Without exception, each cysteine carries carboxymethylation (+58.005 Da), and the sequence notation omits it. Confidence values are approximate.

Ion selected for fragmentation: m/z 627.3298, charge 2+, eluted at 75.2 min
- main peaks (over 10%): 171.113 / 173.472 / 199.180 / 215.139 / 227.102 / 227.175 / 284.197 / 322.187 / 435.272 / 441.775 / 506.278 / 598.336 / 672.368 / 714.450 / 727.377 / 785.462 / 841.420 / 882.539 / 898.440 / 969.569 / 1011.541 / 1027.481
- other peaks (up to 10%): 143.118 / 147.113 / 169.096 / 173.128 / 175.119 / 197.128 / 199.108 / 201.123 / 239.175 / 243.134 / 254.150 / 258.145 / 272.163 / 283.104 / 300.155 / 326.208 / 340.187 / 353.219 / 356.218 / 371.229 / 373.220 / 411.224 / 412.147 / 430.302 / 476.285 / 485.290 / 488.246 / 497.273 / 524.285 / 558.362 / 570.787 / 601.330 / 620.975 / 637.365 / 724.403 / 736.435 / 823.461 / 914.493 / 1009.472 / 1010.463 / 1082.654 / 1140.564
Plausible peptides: {"LIEGNEYIFR": "tentative", "LLEGNEYIFR": "tentative"}
Observed mass: 1252.645 Da
Peak labels under the best match: 175.119 y1+; 322.187 y2+; 435.272 y3+; 598.336 y4+; 727.377 y5+; 841.420 y6+; 898.440 y7+; 1027.481 y8+; 1140.564 y9+; 570.787 y9++; 227.175 b2+; 356.218 b3+; 1009.472 y8-H2O+; 1010.463 y8-NH3+; 199.180 a2+; 215.139 internal IE-CO; 243.134 internal IE; 300.155 internal IEG

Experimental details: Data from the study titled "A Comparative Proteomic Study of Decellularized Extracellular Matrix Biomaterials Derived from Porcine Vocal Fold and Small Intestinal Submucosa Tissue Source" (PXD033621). The sample comes from Sus scrofa. Conditions of this sample: material: vocal fold; treatment: native (not decellularized). The peptides come from proteins digested with trypsin. Recorded on Orbitrap Fusion.